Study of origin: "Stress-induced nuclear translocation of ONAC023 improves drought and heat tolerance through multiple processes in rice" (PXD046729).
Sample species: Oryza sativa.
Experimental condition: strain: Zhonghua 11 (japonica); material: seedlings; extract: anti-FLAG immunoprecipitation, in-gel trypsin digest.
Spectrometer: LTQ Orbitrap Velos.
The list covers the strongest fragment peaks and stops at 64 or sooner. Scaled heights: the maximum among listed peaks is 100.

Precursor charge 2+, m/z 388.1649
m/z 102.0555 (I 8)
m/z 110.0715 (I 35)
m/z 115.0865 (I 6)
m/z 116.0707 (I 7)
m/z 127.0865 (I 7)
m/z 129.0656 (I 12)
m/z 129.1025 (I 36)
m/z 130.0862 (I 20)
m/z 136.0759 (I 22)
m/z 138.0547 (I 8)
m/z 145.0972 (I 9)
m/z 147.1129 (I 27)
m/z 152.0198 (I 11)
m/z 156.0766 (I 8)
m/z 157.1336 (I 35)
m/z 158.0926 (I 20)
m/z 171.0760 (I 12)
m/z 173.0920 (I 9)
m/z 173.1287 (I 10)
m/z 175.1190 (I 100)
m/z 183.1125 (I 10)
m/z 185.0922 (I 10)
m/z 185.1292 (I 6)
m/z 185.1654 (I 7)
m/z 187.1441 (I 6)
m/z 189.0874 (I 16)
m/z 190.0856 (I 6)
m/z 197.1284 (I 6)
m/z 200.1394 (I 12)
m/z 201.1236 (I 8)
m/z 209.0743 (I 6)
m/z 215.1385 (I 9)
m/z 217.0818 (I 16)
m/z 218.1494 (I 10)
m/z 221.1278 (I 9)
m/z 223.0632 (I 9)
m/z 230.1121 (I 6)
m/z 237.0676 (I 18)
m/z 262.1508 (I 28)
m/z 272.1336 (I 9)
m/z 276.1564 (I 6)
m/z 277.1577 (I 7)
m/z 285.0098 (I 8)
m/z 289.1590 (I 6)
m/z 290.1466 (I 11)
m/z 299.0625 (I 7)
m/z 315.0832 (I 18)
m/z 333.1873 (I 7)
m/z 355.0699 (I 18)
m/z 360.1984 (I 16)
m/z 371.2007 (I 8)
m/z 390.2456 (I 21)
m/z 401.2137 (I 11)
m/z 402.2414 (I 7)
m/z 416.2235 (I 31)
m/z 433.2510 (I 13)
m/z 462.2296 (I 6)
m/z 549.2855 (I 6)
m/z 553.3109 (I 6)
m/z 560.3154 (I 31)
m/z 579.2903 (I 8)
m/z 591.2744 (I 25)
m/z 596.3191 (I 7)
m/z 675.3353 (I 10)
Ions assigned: y1 at 175.1190; y3 at 289.1590; y4 at 360.1984; b2 at 315.0832; y1-NH3 at 158.0926; y3-NH3 at 272.1336
Matches:
#1 FS[Phospho]TAGGR | 0.80
#2 FST[Phospho]AGGR | 0.20
Positional isomers that this scan does not fully resolve.
Measured neutral mass: 774.315 Da